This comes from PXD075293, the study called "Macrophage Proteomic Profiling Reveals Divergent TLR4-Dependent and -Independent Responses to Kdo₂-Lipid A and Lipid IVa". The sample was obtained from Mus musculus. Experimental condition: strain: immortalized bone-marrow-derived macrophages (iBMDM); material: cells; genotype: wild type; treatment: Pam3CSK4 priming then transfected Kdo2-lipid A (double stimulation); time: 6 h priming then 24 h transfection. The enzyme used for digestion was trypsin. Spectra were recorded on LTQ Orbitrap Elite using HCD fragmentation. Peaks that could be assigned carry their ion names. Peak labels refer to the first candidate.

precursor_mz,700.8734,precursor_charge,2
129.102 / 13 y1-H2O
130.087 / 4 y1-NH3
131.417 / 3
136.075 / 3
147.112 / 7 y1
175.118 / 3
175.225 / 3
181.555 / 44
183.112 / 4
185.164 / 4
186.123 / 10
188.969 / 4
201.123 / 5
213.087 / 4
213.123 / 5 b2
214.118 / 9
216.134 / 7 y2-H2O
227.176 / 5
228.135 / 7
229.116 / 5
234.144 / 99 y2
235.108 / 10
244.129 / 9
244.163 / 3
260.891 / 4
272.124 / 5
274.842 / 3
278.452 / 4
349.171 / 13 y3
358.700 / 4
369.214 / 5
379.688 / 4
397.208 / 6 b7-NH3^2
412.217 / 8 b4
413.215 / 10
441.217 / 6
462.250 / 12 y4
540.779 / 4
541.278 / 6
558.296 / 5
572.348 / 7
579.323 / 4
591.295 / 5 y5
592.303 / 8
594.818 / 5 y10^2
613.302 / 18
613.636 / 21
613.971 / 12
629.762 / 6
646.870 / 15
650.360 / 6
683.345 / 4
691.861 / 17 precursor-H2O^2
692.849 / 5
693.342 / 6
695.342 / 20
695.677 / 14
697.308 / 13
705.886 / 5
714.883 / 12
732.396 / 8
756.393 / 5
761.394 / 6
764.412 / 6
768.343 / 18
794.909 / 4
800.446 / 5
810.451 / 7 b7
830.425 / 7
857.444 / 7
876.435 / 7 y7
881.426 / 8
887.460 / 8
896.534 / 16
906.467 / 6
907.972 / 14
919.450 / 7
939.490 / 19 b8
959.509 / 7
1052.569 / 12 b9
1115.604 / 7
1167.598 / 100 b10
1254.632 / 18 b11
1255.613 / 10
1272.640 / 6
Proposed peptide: (+42.01)-AVQALREELDSK (confident, 99%)
Calculated monoisotopic mass: 1399.7307 Da; Matched intensity: 41%; Source protein: Vacuolar ATPase assembly protein VMA22 (Vma22, Q8VE99)